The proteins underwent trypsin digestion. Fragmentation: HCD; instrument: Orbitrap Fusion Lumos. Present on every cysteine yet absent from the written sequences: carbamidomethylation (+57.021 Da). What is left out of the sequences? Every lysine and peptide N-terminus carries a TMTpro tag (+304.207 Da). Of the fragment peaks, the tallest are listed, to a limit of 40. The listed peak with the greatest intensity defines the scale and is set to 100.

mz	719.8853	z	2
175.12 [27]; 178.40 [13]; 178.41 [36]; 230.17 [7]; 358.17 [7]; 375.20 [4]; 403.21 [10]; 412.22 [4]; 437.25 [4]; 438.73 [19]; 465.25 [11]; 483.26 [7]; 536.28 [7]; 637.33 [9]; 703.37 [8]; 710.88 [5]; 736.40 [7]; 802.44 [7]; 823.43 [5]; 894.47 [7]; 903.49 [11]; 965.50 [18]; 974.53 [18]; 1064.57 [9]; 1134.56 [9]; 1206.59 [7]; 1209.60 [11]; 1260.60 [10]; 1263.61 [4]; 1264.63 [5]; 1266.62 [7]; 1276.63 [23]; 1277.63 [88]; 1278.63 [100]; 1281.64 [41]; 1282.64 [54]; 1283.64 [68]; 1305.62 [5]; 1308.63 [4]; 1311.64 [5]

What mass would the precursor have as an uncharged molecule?
First m/z − 1.00728, then × 2: 1437.756 Da.

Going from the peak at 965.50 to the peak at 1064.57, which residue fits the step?
Gap 99.07: valine (V), residue mass 99.07.

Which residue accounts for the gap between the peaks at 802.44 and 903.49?
Gap of 101.05 observed, consistent with residue mass 101.05 for threonine (T).

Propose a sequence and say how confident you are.
CATVSAAVAER
Match probability: 0.99

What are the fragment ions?
y1 at 175.12; y3-NH3 at 358.17; y3 at 375.20; a1 at 437.25; b1 at 465.25; b2 at 536.28; b3 at 637.33; y7 at 703.37; p-H2O^2 at 710.88; b4 at 736.40; y8 at 802.44; b5 at 823.43; b6 at 894.47; y9 at 903.49; b7 at 965.50; y10 at 974.53; b8 at 1064.57

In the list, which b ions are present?
b1, b2, b3, b4, b5, b6, b7 and b8.

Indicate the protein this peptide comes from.
Testis-specific Y-encoded-like protein 1 (TSPYL1, Q9H0U9), residues 160 to 170.

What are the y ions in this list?
y1, y3, y7, y8, y9 and y10.

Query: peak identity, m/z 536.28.
The peak at m/z 536.28 belongs to b2, i.e. the first 2 residues (CA), charge 1+.